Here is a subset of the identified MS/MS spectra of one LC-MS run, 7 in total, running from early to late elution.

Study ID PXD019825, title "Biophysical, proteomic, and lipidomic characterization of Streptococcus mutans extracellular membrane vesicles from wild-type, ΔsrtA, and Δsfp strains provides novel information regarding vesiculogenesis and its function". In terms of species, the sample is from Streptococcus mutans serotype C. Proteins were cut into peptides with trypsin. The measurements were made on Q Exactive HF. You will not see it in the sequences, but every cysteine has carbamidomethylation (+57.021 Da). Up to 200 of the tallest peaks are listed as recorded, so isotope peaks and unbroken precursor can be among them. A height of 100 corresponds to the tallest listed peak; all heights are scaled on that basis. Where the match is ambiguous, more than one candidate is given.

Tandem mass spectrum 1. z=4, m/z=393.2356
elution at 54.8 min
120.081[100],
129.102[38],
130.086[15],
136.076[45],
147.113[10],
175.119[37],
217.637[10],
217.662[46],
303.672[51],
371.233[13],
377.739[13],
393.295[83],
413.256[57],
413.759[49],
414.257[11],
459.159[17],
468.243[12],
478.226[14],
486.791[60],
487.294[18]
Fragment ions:
ion	m/z
y1 +R	175.12
y6^2+	377.74
y7^2+ +A	413.26
y8^2+ +F	486.79
b3 +KEL	371.23
b4-NH3	468.24
imm(F)	120.08
y7^2+ isotope	413.76
y7^2+ 2nd isotope	414.26
y8^2+ isotope	487.29
Candidates, best first: {"KELNLFANIRPVR": "probable"}
Molecular formula: C71H120N22O18
From protein: 3-isopropylmalate dehydrogenase (leuB, Q8DTG3)
Position in protein: 94-106
Organism: Streptococcus mutans
Precursor neutral mass: 1568.913 Da
Stretches of unproven order: K1-L3, N4-L5, N8-V12

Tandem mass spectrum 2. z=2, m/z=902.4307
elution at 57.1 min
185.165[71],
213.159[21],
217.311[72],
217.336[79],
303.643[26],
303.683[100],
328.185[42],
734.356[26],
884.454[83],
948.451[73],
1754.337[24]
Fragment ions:
ion	m/z
y6	734.36
y8 +DV	948.45
b2 +LV	213.16
b3 +D	328.19
y8-CH4SO	884.45
a2	185.17
Candidates, best first: {"LVDANDDIDVNNM(ox)ALR": "probable"}
Molecular formula: C73H122N22O29S
From protein: P-type Ca(2+) transporter (IGS65_004415, A0AAX1K4V7)
Position in protein: 357-372
Organism: Streptococcus mutans
Precursor neutral mass: 1802.847 Da
Stretches of unproven order: L1-V2, A4-I8, D9-V10, N11-R16

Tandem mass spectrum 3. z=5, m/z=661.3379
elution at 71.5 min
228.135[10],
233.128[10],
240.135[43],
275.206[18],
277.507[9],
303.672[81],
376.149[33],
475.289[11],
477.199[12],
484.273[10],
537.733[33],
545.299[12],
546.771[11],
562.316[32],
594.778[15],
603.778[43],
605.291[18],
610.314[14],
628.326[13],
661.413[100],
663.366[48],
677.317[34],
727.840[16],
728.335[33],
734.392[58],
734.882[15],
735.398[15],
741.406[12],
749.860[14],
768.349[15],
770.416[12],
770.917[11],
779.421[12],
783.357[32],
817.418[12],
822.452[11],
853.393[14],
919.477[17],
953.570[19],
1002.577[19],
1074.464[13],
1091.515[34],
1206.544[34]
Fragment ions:
ion	m/z
y2 +KK	275.21
y4 +AE	475.29
y5 +S	562.32
y6 +T	663.37
y7 +A	734.39
y9 +GQ	919.48
y11 +GD	1091.52
y12 +D	1206.54
y12^2+	603.78
y13^2+ +F	677.32
y14^2+ +T	727.84
b6	628.33
b7 +L	741.41
b9 +VI	953.57
b14^2+	779.42
y5-NH3	545.30
y12-H2O^2+	594.78
y15-NH3^2+	783.36
b2-H2O	240.14
b6-H2O	610.31
b8-H2O	822.45
b14-H2O^2+	770.42
int PYD	376.15
int PYDT	477.20
y7 isotope	735.40
b14-H2O^2+ isotope	770.92
Candidates, best first: {"EKGALELVIKPYDTYQTFDGDGQATSAEKK": "probable"}
Molecular formula: C146H228N36O51
From protein: Aminoacyltransferase FemA (IGS65_004445, A0AAX1K4X7)
Position in protein: 95-124
Organism: Streptococcus mutans
Precursor neutral mass: 3301.653 Da
Stretches of unproven order: E1-E6, V8-I9, K10-T14, Y15-Q16, G20-D21, G22-Q23, A27-E28

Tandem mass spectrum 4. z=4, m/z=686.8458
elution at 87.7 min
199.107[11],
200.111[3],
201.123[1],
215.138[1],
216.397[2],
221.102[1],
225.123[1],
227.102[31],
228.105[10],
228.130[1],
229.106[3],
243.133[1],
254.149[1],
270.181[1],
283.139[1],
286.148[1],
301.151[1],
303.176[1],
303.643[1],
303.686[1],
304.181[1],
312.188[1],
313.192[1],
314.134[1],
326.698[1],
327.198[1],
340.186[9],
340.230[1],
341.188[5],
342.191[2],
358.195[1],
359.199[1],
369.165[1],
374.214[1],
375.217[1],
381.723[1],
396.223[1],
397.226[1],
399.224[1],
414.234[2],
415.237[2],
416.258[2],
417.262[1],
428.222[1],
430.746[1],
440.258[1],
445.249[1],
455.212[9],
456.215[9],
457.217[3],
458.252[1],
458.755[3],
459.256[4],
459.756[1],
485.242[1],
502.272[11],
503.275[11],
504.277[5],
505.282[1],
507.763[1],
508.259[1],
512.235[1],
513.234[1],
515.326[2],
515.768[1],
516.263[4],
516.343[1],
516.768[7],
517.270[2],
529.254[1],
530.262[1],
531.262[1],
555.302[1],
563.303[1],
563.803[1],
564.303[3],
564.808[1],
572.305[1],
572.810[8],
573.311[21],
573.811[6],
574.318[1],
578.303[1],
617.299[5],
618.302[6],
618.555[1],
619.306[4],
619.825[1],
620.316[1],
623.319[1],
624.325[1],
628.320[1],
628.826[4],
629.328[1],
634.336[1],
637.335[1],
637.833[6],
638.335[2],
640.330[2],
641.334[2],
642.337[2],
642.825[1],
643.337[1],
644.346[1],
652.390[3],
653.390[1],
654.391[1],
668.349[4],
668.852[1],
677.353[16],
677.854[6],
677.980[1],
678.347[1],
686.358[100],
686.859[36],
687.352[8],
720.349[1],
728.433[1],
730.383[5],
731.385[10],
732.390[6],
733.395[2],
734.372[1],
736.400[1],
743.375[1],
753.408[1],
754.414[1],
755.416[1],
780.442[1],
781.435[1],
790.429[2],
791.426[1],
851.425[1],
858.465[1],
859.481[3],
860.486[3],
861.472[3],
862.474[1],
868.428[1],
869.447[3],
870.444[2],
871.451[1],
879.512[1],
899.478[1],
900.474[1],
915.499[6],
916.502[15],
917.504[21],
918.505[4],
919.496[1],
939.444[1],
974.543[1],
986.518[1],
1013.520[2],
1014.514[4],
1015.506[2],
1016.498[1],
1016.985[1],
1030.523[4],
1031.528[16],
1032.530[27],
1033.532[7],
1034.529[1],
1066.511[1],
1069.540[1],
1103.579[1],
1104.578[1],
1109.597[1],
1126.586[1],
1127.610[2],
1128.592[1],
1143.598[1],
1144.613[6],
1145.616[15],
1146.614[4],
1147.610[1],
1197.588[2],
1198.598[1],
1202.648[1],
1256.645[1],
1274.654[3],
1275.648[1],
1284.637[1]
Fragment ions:
ion	m/z
y7	731.39
y9 +VS	917.50
y9^2+	459.26
y10 +N	1031.53
y10^2+	516.26
y14^2+	736.40
b2 +SL	201.12
b8	899.48
b9 +N	1013.52
y10-NH3	1014.51
y10-NH3^2+	507.76
y9^2+ isotope	459.76
y7 isotope	732.39
y7 2nd isotope	733.40
b8 isotope	900.47
y9 isotope	918.51
Candidates, best first: {"SLEIGVYHNEMPELTNVSDDALVAK": "probable"}
Molecular formula: C119H190N30O42S
From protein: Carbamoyl phosphate synthase large chain (carB, Q8DUP3)
Position in protein: 399-423
Organism: Streptococcus mutans
Precursor neutral mass: 2743.354 Da
Stretches of unproven order: S1-L2, E3-H8, E10-M11, P12-T15, V17-S18, D19-K25

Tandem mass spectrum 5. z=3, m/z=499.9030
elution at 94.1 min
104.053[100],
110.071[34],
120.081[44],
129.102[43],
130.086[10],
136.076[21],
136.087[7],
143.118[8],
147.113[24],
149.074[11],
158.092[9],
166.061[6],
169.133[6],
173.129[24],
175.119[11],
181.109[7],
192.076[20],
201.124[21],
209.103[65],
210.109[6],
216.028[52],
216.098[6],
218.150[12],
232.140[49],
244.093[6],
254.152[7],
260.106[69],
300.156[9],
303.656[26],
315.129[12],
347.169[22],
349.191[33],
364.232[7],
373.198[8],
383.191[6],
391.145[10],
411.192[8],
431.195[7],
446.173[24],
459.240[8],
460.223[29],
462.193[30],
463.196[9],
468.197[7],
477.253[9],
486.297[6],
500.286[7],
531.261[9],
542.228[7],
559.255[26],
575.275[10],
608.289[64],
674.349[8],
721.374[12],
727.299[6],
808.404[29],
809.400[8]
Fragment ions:
ion	m/z
y1 +K	147.11
y2 +A	218.15
y3 +M	349.19
y4 +Q	477.25
y5 +M	608.29
y6 +L	721.37
y7 +S	808.40
b2 +MQ	260.11
b4 +EG	446.17
b5 +I	559.26
y1-H2O	129.10
y1-NH3	130.09
y2-NH3	201.12
y4-H2O	459.24
y4-NH3	460.22
b5-NH3	542.23
a5	531.26
int EGI	300.16
int QEG	315.13
int MQM	391.15
int EGIM	431.20
imm(M)	104.05
y7 isotope	809.40
Candidates, best first: {"MQEGIMSLMQMAK": "secure"}
Molecular formula: C61H108N16O19S4
From protein: Acetyl-coenzyme A carboxylase carboxyl transferase subunit beta (accD, A0AAX1K383)
Position in protein: 174-186
Organism: Streptococcus mutans
Precursor neutral mass: 1496.687 Da
Stretches of unproven order: M1-Q2, E3-G4

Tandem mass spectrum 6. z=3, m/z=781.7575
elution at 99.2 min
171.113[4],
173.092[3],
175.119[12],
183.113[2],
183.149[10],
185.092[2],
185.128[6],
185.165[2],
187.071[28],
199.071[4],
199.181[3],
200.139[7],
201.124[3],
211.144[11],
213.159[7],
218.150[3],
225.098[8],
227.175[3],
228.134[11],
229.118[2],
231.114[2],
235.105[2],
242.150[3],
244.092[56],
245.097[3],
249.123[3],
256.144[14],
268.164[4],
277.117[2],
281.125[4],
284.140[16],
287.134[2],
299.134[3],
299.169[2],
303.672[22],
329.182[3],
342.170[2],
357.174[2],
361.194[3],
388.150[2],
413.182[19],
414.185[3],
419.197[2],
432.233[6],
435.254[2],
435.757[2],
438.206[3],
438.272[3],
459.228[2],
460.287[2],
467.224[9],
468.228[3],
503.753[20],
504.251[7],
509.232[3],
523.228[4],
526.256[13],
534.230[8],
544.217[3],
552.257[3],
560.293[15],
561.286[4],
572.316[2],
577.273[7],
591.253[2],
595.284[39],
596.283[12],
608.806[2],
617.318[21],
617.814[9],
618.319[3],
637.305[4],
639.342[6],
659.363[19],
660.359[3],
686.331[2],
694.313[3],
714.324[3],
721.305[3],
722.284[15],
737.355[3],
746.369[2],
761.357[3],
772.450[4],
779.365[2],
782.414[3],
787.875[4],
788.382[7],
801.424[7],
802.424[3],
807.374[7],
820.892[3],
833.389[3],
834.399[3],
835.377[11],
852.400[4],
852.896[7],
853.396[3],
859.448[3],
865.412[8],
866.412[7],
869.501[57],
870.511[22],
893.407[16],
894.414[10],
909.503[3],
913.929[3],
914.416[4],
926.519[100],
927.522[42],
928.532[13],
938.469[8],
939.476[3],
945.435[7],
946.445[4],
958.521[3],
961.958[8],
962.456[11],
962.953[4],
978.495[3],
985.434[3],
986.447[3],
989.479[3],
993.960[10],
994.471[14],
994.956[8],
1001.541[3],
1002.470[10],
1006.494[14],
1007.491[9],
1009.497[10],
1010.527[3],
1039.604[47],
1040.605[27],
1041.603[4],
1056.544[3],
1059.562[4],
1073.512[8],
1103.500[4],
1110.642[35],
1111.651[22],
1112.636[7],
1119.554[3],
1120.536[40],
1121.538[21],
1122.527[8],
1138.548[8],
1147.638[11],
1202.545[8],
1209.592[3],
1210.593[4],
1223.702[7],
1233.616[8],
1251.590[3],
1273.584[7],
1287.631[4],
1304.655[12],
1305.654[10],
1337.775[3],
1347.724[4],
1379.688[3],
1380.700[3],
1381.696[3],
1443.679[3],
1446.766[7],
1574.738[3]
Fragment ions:
ion	m/z
y1 +R	175.12
y2 +W	361.19
y3 +A	432.23
y4 +Q	560.29
y5 +V	659.36
y6 +L	772.45
y7 +P	869.50
y7^2+	435.25
y8 +G	926.52
y9 +I	1039.60
y10 +A	1110.64
y12 +NI	1337.78
b2 +HS	225.10
b4 +LE	467.22
b5 +Q	595.28
b7 +PS	779.37
b8 +N	893.41
b9 +L	1006.49
b9^2+	503.75
b10 +N	1120.54
b11 +I	1233.62
b11^2+	617.32
b12 +A	1304.66
y8-NH3	909.50
b5-H2O	577.27
b7-H2O	761.36
b8-H2O^2+	438.21
b9-NH3	989.48
b10-NH3	1103.50
b10-NH3^2+	552.26
b11-NH3^2+	608.81
b12-NH3	1287.63
a8	865.41
a9	978.50
int IG	171.11
int SL-H2O	183.11
int PL-CO	183.15
int PS	185.09
int IA	185.13
int LV-CO	185.17
int NL-CO	200.14
int SL	201.12
int PL	211.14
int LV	213.16
int NL	228.13
int AIG	242.15
int IGP	268.16
int PSN-H2O	281.13
int PSN	299.13
int NIA	299.17
int PLVQ	438.27
int PSNLNI	639.34
y7^2+ isotope	435.76
b4 isotope	468.23
b9^2+ isotope	504.25
b5 isotope	596.28
b11^2+ isotope	617.81
b11^2+ 2nd isotope	618.32
a8 isotope	866.41
y7 isotope	870.51
b8 isotope	894.41
y8 isotope	927.52
y8 2nd isotope	928.53
b9 isotope	1007.49
y9 isotope	1040.61
y9 2nd isotope	1041.60
y10 isotope	1111.65
b10 isotope	1121.54
b12 isotope	1305.65
Candidates, best first: {"HSLEQPSNLNIAIGPLVQAWR": "secure"}
Molecular formula: C105H167N31O30
From protein: FAD:protein FMN transferase (IGS65_002805, A0AAX1K3V2)
Position in protein: 78-98
Organism: Streptococcus mutans
Precursor neutral mass: 2342.251 Da
Stretches of unproven order: H1-S2, L3-E4, P6-S7

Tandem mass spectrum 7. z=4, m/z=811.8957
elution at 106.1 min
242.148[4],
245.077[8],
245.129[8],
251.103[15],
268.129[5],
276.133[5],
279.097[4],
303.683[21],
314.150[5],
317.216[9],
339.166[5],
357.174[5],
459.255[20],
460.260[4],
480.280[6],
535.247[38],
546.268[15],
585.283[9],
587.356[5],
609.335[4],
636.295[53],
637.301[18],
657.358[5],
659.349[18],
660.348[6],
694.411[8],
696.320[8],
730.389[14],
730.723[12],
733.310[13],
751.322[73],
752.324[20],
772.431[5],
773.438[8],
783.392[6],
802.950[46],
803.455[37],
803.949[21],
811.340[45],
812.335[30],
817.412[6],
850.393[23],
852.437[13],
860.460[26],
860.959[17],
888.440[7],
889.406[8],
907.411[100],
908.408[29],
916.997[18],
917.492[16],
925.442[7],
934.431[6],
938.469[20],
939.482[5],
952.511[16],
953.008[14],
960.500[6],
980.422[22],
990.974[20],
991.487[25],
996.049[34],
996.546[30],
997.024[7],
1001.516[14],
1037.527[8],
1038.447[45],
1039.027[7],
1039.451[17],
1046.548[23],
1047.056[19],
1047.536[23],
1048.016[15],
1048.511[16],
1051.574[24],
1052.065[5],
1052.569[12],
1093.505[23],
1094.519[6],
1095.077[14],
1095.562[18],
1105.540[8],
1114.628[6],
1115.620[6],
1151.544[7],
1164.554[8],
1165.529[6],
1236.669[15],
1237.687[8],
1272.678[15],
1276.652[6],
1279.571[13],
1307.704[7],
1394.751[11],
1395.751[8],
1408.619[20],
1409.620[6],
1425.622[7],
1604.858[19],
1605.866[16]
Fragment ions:
ion	m/z
y5	535.25
y5^2+	268.13
y6 +T	636.30
y7 +D	751.32
y8 +V	850.39
y9 +G	907.41
y10 +M	1038.45
y11 +L	1151.54
b2 +DY	279.10
b10	980.42
b11 +I	1093.51
b12 +A	1164.55
b13 +D	1279.57
b14 +E	1408.62
b18^2+	934.43
b19^2+ +I	990.97
b20^2+ +L	1047.54
y7-H2O	733.31
y9-H2O	889.41
b18-H2O^2+	925.44
b20-NH3^2+	1039.03
b21-H2O^2+	1095.08
b21-NH3^2+	1095.56
a2	251.10
int DE	245.08
int PF	245.13
y6 isotope	637.30
y7 isotope	752.32
y9 isotope	908.41
y10 isotope	1039.45
b14 isotope	1409.62
Candidates, best first: {"DYGTGSGKDVIADEKPFSILLMGVDTGSSER": "secure"}
Molecular formula: C139H222N36O51S
From protein: Biofilm regulatory protein A (brpA, Q8DVR0)
Position in protein: 43-73
Organism: Streptococcus mutans
Precursor neutral mass: 3243.554 Da
Stretches of unproven order: D1-Y2, G3-V10, K15-S18, G27-R31